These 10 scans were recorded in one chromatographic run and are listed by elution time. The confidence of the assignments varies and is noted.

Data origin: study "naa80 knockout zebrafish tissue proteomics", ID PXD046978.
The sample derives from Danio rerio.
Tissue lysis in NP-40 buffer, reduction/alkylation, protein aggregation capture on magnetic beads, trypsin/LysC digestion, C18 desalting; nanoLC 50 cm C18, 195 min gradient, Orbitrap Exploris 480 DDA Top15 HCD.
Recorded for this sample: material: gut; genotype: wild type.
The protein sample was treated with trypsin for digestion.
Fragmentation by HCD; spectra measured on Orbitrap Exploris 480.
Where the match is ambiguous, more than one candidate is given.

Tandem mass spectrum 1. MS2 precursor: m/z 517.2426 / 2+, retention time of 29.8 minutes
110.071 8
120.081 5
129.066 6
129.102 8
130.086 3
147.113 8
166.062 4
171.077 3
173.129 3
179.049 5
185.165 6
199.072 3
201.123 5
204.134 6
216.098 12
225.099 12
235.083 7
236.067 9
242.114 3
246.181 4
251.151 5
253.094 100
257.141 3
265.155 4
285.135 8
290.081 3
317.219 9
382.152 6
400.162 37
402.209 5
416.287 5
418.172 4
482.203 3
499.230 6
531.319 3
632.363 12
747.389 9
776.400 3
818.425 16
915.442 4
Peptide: QGC[+57.0215]NQDAIK (55%)
Labelled peaks: 129.102 -> y1-H2O; 130.086 -> y1-NH3; 147.113 -> y1

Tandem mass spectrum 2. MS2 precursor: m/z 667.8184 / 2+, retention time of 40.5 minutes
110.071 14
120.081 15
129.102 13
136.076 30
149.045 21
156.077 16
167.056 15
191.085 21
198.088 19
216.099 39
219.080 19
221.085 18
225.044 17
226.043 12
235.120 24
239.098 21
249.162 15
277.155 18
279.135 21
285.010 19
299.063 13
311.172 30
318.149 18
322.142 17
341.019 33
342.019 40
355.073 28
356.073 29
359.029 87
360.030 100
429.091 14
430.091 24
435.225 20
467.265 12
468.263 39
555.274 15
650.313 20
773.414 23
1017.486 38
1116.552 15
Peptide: M[+15.9949]AVDETGTELPR (50%)
Labelled peaks: 191.085 -> a2; 219.080 -> b2; 318.149 -> b3; 773.414 -> y7; 1017.486 -> y9; 1116.552 -> y10

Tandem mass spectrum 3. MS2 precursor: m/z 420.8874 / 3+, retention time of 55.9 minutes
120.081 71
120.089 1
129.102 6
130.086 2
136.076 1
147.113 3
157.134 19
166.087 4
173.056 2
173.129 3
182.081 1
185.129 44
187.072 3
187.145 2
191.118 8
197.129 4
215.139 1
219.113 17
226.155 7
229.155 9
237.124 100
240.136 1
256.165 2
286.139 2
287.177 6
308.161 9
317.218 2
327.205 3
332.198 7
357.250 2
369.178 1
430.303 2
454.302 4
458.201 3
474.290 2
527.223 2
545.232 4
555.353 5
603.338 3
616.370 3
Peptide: RDGESLEDLVK (85%)
Labelled peaks: 129.102 -> y1-H2O; 130.086 -> y1-NH3; 147.113 -> y1; 229.155 -> y2-NH3; 458.201 -> b4; 474.290 -> y4; 527.223 -> b5-H2O; 545.232 -> b5; 603.338 -> y5

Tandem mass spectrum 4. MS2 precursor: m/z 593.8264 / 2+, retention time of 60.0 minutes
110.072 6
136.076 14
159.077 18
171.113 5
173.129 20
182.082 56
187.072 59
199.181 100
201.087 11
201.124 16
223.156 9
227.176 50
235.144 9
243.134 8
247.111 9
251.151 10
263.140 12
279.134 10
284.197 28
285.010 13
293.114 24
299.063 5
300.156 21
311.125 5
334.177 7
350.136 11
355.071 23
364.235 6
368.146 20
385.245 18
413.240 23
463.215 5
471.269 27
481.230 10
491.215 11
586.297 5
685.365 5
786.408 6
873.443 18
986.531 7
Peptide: SIISTVDPAQR (99%)
Labelled peaks: 173.129 -> a2; 201.124 -> b2; 334.177 -> y6-H2O++; 471.269 -> y4; 586.297 -> y5; 685.365 -> y6; 786.408 -> y7; 873.443 -> y8; 986.531 -> y9

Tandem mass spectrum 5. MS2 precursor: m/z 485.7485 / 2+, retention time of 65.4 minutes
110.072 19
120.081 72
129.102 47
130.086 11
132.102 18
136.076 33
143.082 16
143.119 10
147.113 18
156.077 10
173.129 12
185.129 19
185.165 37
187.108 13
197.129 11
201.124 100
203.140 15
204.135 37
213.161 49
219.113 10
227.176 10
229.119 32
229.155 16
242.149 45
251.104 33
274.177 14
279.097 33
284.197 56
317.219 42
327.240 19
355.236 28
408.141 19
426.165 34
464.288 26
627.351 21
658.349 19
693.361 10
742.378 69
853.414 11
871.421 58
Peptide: VEDYFLGK (99%)
Labelled peaks: 120.081 -> immonium F; 129.102 -> y1-H2O; 130.086 -> y1-NH3; 136.076 -> immonium Y; 147.113 -> y1; 187.108 -> y2-NH3; 201.124 -> a2; 204.135 -> y2; 229.119 -> b2; 251.104 -> internal DY-CO; 279.097 -> internal DY; 317.219 -> y3; 408.141 -> internal EDY; 426.165 -> internal DYF; 464.288 -> y4; 627.351 -> y5; 742.378 -> y6; 853.414 -> y7-H2O; 871.421 -> y7

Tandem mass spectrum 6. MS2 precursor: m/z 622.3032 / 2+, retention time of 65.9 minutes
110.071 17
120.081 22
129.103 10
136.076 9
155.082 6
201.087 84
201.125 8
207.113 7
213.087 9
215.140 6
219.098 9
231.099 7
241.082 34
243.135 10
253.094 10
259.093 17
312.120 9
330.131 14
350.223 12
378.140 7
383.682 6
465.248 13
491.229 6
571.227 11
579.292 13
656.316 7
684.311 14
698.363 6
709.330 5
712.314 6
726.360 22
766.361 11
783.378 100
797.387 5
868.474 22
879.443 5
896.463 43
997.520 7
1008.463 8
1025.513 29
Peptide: VIHDNFGIEEA (99%)
Labelled peaks: 110.071 -> immonium H; 120.081 -> immonium F; 201.087 -> y2-H2O; 215.140 -> internal IE-CO; 219.098 -> y2; 231.099 -> internal EE-CO; 241.082 -> internal EE-H2O; 243.135 -> internal IE; 253.094 -> internal HD; 259.093 -> internal EE; 330.131 -> y3-H2O; 350.223 -> b3; 383.682 -> b7-NH3++; 465.248 -> b4; 579.292 -> b5; 698.363 -> a6; 709.330 -> b6-NH3; 726.360 -> b6; 766.361 -> b7-NH3; 783.378 -> b7; 868.474 -> a8; 879.443 -> b8-NH3; 896.463 -> b8; 997.520 -> a9; 1025.513 -> b9

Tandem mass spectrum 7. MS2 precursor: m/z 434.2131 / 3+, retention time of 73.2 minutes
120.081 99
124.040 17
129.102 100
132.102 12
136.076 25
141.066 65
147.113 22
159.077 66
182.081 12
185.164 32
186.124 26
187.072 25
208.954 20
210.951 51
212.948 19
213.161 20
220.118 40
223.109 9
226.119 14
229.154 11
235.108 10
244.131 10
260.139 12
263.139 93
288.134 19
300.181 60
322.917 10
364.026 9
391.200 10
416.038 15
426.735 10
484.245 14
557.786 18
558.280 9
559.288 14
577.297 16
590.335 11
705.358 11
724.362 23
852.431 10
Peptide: GEFDKFEGKPF (99%)
Labelled peaks: 120.081 -> immonium F; 159.077 -> a2; 187.072 -> b2; 263.139 -> y2; 391.200 -> internal FDK; 426.735 -> y7++; 484.245 -> y8++; 557.786 -> y9++; 559.288 -> y5-H2O; 577.297 -> y5; 724.362 -> y6

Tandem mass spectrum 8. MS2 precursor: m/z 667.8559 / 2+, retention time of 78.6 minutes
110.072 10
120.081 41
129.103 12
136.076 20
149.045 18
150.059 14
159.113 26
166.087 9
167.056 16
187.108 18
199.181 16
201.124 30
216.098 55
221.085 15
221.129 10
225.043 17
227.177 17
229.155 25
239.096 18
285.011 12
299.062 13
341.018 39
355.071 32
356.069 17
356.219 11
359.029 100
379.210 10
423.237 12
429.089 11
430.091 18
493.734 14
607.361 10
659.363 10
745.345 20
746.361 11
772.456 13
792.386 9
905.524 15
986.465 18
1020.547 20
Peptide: FTNAEIEQALAK (55%)
Labelled peaks: 120.081 -> immonium F; 129.103 -> y1-H2O; 201.124 -> y2-NH3; 221.129 -> a2; 659.363 -> y6; 772.456 -> y7; 986.465 -> b9-H2O

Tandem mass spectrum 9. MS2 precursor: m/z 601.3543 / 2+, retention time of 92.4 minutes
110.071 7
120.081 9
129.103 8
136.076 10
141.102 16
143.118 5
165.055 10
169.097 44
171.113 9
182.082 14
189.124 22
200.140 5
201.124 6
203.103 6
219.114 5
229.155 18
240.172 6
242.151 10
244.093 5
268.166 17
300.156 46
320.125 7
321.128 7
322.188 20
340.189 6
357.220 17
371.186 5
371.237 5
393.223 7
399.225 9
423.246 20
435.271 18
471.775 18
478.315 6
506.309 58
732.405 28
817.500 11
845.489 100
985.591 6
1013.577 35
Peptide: LAHLAPELPAVA (99%)
Labelled peaks: 110.071 -> immonium H; 141.102 -> internal AP-CO; 169.097 -> internal AP; 171.113 -> y2-H2O; 189.124 -> y2; 242.151 -> y3-H2O; 268.166 -> internal PAV; 322.188 -> b3; 340.189 -> internal PEL; 393.223 -> internal AHLA; 423.246 -> b8++; 435.271 -> b4; 471.775 -> b9++; 478.315 -> a5; 506.309 -> b5; 732.405 -> b7; 845.489 -> b8; 985.591 -> a10; 1013.577 -> b10

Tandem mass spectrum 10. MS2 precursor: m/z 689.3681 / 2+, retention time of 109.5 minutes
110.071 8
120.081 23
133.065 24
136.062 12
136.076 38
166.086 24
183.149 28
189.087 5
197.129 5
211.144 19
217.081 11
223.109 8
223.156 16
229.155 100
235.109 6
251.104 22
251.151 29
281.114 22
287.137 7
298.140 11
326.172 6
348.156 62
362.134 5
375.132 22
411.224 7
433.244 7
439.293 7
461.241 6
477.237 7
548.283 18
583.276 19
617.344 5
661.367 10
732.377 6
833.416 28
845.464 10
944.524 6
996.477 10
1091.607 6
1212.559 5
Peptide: TGQFVIDEDILK (90%)
Labelled peaks: 120.081 -> immonium F; 287.137 -> b3; 617.344 -> y5; 732.377 -> y6; 845.464 -> y7; 944.524 -> y8; 1091.607 -> y9